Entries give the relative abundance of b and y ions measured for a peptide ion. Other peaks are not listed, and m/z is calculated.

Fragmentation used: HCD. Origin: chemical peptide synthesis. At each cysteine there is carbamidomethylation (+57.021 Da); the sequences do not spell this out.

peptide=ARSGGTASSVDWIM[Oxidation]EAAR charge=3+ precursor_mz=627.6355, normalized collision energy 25
```text
m/z: 175.12; Int: 9 y1
m/z: 228.15; Int: 1 b2
m/z: 246.16; Int: 17 y2
m/z: 297.14; Int: 4 y5++
m/z: 301.16; Int: 7 b7++
m/z: 317.19; Int: 12 y3
m/z: 344.67; Int: 4 b8++
m/z: 353.68; Int: 17 y6++
m/z: 388.19; Int: 5 b9++
m/z: 429.22; Int: 4 b5
m/z: 437.72; Int: 3 b10++
m/z: 446.24; Int: 24 y4
m/z: 446.72; Int: 21 y7++
m/z: 495.24; Int: 21 b11++
m/z: 504.23; Int: 10 y8++
m/z: 530.27; Int: 7 b6
m/z: 553.77; Int: 6 y9++
m/z: 588.28; Int: 26 b12++
m/z: 593.27; Int: 100 y5
m/z: 597.28; Int: 2 y10++
m/z: 601.31; Int: 22 b7
m/z: 644.82; Int: 8 b13++
m/z: 688.34; Int: 22 b8
m/z: 706.36; Int: 72 y6
m/z: 718.34; Int: 5 b14++
m/z: 755.35; Int: 5 y14++
m/z: 775.37; Int: 42 b9
m/z: 782.86; Int: 5 b15++
m/z: 818.38; Int: 3 b16++
m/z: 853.89; Int: 1 b17++
m/z: 874.44; Int: 30 b10
m/z: 892.43; Int: 42 y7
m/z: 989.46; Int: 68 b11
m/z: 1007.46; Int: 88 y8
m/z: 1106.53; Int: 7 y9
m/z: 1175.54; Int: 23 b12
m/z: 1193.56; Int: 3 y10
m/z: 1280.59; Int: 1 y11
m/z: 1288.63; Int: 6 b13
```

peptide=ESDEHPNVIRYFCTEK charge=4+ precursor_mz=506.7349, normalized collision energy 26
```text
m/z: 147.11; Int: 9 y1
m/z: 217.08; Int: 3 b2
m/z: 276.16; Int: 1 y2
m/z: 377.20; Int: 4 y3
m/z: 476.24; Int: 24 y11+++
m/z: 502.24; Int: 8 y7++
m/z: 521.93; Int: 28 y12+++
m/z: 537.23; Int: 2 y4
m/z: 558.78; Int: 22 y8++
m/z: 564.94; Int: 24 y13+++
m/z: 603.29; Int: 100 y14+++
m/z: 608.31; Int: 11 y9++
m/z: 632.30; Int: 44 y15+++
m/z: 665.33; Int: 8 y10++
m/z: 670.82; Int: 7 b11++
m/z: 684.30; Int: 3 y5
m/z: 713.86; Int: 67 y11++
m/z: 782.39; Int: 6 y12++
```

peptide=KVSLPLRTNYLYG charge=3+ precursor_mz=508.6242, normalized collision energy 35
```text
m/z: 228.17; Int: 10 b2
m/z: 239.10; Int: 100 y2
m/z: 315.20; Int: 3 b3
m/z: 352.19; Int: 1 y3
m/z: 397.77; Int: 1 b7++
m/z: 428.29; Int: 9 b4
m/z: 448.29; Int: 1 b8++
m/z: 505.31; Int: 58 b9++
m/z: 525.34; Int: 1 b5
m/z: 586.84; Int: 94 b10++
m/z: 643.39; Int: 27 b11++
m/z: 724.92; Int: 1 b12++
m/z: 794.52; Int: 1 b7
m/z: 1009.62; Int: 5 b9
m/z: 1172.68; Int: 10 b10
m/z: 1285.76; Int: 1 b11
```

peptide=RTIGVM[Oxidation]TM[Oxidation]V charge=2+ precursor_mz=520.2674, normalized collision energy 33
```text
m/z: 118.09; Int: 34 y1
m/z: 265.12; Int: 24 y2
m/z: 337.69; Int: 41 b6++
m/z: 428.26; Int: 22 b4
m/z: 527.33; Int: 100 b5
m/z: 674.37; Int: 63 b6
m/z: 775.41; Int: 30 b7
m/z: 922.45; Int: 26 b8
```

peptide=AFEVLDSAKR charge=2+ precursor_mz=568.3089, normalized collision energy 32
```text
m/z: 175.12; Int: 17 y1
m/z: 219.11; Int: 86 b2
m/z: 288.66; Int: 1 y5++
m/z: 303.21; Int: 3 y2
m/z: 345.20; Int: 8 y6++
m/z: 348.16; Int: 65 b3
m/z: 374.25; Int: 4 y3
m/z: 394.73; Int: 14 y7++
m/z: 447.22; Int: 15 b4
m/z: 459.26; Int: 23 y8++
m/z: 461.28; Int: 39 y4
m/z: 532.79; Int: 20 y9++
m/z: 560.31; Int: 2 b5
m/z: 576.31; Int: 61 y5
m/z: 675.33; Int: 1 b6
m/z: 689.39; Int: 100 y6
m/z: 788.46; Int: 62 y7
m/z: 917.51; Int: 59 y8
m/z: 1064.57; Int: 1 y9
```

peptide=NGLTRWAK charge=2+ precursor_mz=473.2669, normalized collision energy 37
```text
m/z: 147.11; Int: 65 y1
m/z: 172.07; Int: 56 b2
m/z: 218.15; Int: 19 y2
m/z: 285.16; Int: 17 b3
m/z: 387.73; Int: 6 y6++
m/z: 404.23; Int: 16 y3
m/z: 416.25; Int: 24 y7++
m/z: 542.30; Int: 27 b5
m/z: 560.33; Int: 16 y4
m/z: 661.38; Int: 100 y5
m/z: 774.46; Int: 36 y6
m/z: 831.48; Int: 59 y7
```

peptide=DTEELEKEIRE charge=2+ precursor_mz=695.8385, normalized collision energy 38
```text
m/z: 148.06; Int: 16 y1
m/z: 217.08; Int: 53 b2
m/z: 304.16; Int: 20 y2
m/z: 337.70; Int: 4 y5++
m/z: 346.12; Int: 32 b3
m/z: 417.25; Int: 80 y3
m/z: 458.76; Int: 8 y7++
m/z: 475.17; Int: 25 b4
m/z: 523.28; Int: 11 y8++
m/z: 546.29; Int: 46 y4
m/z: 587.80; Int: 5 y9++
m/z: 638.33; Int: 4 y10++
m/z: 674.38; Int: 100 y5
m/z: 803.43; Int: 83 y6
m/z: 916.51; Int: 79 y7
m/z: 1045.55; Int: 48 y8
m/z: 1174.59; Int: 21 y9
```

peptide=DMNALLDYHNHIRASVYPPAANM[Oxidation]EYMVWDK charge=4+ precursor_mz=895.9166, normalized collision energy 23
```text
m/z: 147.11; Int: 17 y1
m/z: 247.07; Int: 6 b2
m/z: 262.14; Int: 23 y2
m/z: 361.12; Int: 8 b3
m/z: 432.15; Int: 11 b4
m/z: 448.22; Int: 38 y3
m/z: 547.29; Int: 15 y4
m/z: 559.24; Int: 7 y8++
m/z: 616.26; Int: 5 y9++
m/z: 671.99; Int: 20 b17+++
m/z: 678.33; Int: 16 y5
m/z: 735.82; Int: 7 y12++
m/z: 760.37; Int: 21 b20+++
m/z: 784.05; Int: 9 b21+++
m/z: 822.07; Int: 10 b22+++
m/z: 841.39; Int: 27 y6
m/z: 876.42; Int: 11 b15++
m/z: 925.95; Int: 21 b16++
m/z: 970.43; Int: 24 y7
m/z: 1007.48; Int: 100 b17++
m/z: 1107.18; Int: 15 b28+++
m/z: 1117.47; Int: 19 y8
m/z: 1140.05; Int: 19 b20++
m/z: 1175.57; Int: 21 b21++
m/z: 1231.51; Int: 16 y9
m/z: 1232.59; Int: 20 b22++
```

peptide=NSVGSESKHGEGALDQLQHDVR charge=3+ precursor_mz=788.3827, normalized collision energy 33
```text
m/z: 175.12; Int: 22 y1
m/z: 202.08; Int: 35 b2
m/z: 274.19; Int: 71 y2
m/z: 301.15; Int: 13 b3
m/z: 389.21; Int: 10 y3
m/z: 526.27; Int: 16 y4
m/z: 654.33; Int: 23 y5
m/z: 767.42; Int: 14 y6
m/z: 787.89; Int: 100 y14++
m/z: 895.45; Int: 32 y16++
m/z: 895.47; Int: 32 y7
m/z: 959.97; Int: 10 y17++
m/z: 1003.49; Int: 12 y18++
m/z: 1010.50; Int: 25 y8
m/z: 1032.00; Int: 59 y19++
m/z: 1045.48; Int: 8 b20++
m/z: 1081.53; Int: 19 y20++
m/z: 1123.59; Int: 15 y9
m/z: 1194.62; Int: 8 y10
m/z: 1437.71; Int: 10 y13
m/z: 1574.77; Int: 7 y14
```

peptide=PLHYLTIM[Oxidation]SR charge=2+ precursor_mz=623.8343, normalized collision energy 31
```text
m/z: 175.12; Int: 5 y1
m/z: 211.14; Int: 5 b2
m/z: 262.15; Int: 3 y2
m/z: 348.20; Int: 32 b3
m/z: 409.19; Int: 3 y3
m/z: 511.27; Int: 12 b4
m/z: 518.77; Int: 100 y8++
m/z: 522.27; Int: 4 y4
m/z: 575.31; Int: 14 y9++
m/z: 623.32; Int: 89 y5
m/z: 624.35; Int: 45 b5
m/z: 725.40; Int: 3 b6
m/z: 736.40; Int: 48 y6
m/z: 899.47; Int: 66 y7
m/z: 1036.52; Int: 13 y8
m/z: 1149.61; Int: 2 y9
```